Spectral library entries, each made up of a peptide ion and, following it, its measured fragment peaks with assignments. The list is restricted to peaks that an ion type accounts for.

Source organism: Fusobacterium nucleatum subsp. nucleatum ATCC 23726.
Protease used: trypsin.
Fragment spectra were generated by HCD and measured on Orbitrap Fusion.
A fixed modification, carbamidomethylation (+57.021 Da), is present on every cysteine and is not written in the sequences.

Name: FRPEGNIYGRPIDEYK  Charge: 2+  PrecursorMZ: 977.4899
287.1506	69	b2-NH3
304.1772	35	b2
310.1767	10	y2
326.1712	8	int(PID)
398.1679	7	int(PEGN)
530.2729	16	b4
595.8075	11	b10++
700.8763	7	b12++
746.3693	22	y6-H2O
758.3897	100	b13++
764.3817	18	y6
822.9107	17	b14++
825.9113	14	y14++
904.4484	7	b15++
968.4879	24	p-H2O++
968.9859	43	p-NH3++
1140.5706	9	y9
1173.5765	14	b10-NH3
1424.7167	14	y12
1633.7975	8	y14-NH3
1650.8120	41	y14
P(correct): 0.90

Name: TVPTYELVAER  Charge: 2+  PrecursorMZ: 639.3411
136.0760	17	imm. Y
143.1182	7	int(VA-CO)
158.0928	3	y1-NH3
171.1133	54	int(VA)
173.1289	100	a2
175.1194	27	y1
181.0976	20	int(PT-H2O)
185.1653	5	int(LV-CO)
199.1083	33	int(PT)
201.1239	18	b2
213.1604	4	int(LV)
237.1241	9	int(TY-CO)
265.1192	8	int(TY)
280.1664	4	b3-H2O
284.1978	9	int(LVA)
287.1360	3	y2-NH3
293.1143	9	int(YE)
304.1625	5	y2
344.1617	12	int(PTY-H2O)
358.1734	6	y3-NH3
362.1732	5	int(PTY)
375.2000	18	y3
394.1623	6	int(TYE)
406.1992	6	int(YEL)
457.2426	4	y4-NH3
474.2687	29	y4
491.2157	18	int(PTYE)
539.2843	13	y9++
587.3531	49	y5
604.3004	9	int(PTYEL)
698.3853	6	y6-H2O
716.3960	48	y6
879.4598	99	y7
962.4966	7	y8-H2O
980.5073	76	y8
1059.5498	5	y9-H2O
1077.5596	77	y9
P(correct): 0.99

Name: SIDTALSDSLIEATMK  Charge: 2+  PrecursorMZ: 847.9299
147.1130	29	y1
173.1288	74	a2
201.1238	100	b2
298.1400	14	b3-H2O
316.1509	23	b3
379.2016	15	y3
399.1881	14	b4-H2O
450.2388	21	y4
470.2251	21	b5-H2O
488.2351	11	b5
579.2812	20	y5
692.3665	14	y6
805.4504	11	y7
1007.5070	13	y9
1094.5396	36	y10
1207.6229	22	y11
P(correct): 0.99

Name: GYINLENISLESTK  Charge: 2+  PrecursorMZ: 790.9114
136.0759	100	imm. Y
147.1130	24	y1
193.0976	64	a2
221.0926	37	b2
248.1610	11	y2
334.1773	18	b3
335.1935	34	y3
357.1779	19	int(NLE)
431.1942	10	b4-NH3
464.2365	25	y4
577.3210	18	y5
664.3535	59	y6
777.4380	21	y7
891.4804	33	y8
1020.5238	44	y9
1133.6071	21	y10
1230.6279	11	y11-NH3
1247.6588	30	y11
P(correct): 0.99

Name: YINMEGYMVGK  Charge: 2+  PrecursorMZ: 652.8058
129.1023	15	y1-H2O
130.0863	7	y1-NH3
136.0758	100	imm. Y
147.1129	11	y1
186.1239	4	y2-H2O
204.1347	18	y2
218.0962	4	int(NM-CO)
228.1346	5	int(IN)
246.0912	5	int(NM)
249.1602	71	a2
277.1552	13	b2
303.2034	12	y3
350.1356	7	int(EGY)
352.1336	5	int(GYM)
375.1343	3	int(NME)
391.1987	8	b3
432.1557	4	int(NMEG)
434.2442	9	y4
481.1766	4	int(MEGY)
783.3735	8	y7
914.4144	4	y8
1028.4572	7	y9
P(correct): 0.99

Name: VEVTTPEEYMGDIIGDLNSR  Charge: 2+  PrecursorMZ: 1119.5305
175.1192	18	y1
199.1081	10	int(TP)
201.1238	54	a2
227.1031	19	int(PE)
228.1348	11	int(LN)
229.1187	99	b2
286.1406	11	int(GDI)
328.1877	15	b3
356.1459	28	int(PEE)
411.2249	15	b4-H2O
489.2792	65	y4
512.2714	9	b5-H2O
519.2089	13	int(PEEY)
604.3074	9	y5
661.3285	48	y6
774.4103	28	y7
887.4964	42	y8
1002.5242	16	y9
1059.5450	55	y10
1190.5854	41	y11
1353.6501	32	y12
1482.6949	15	y13
1708.7872	100	y15
P(correct): 0.99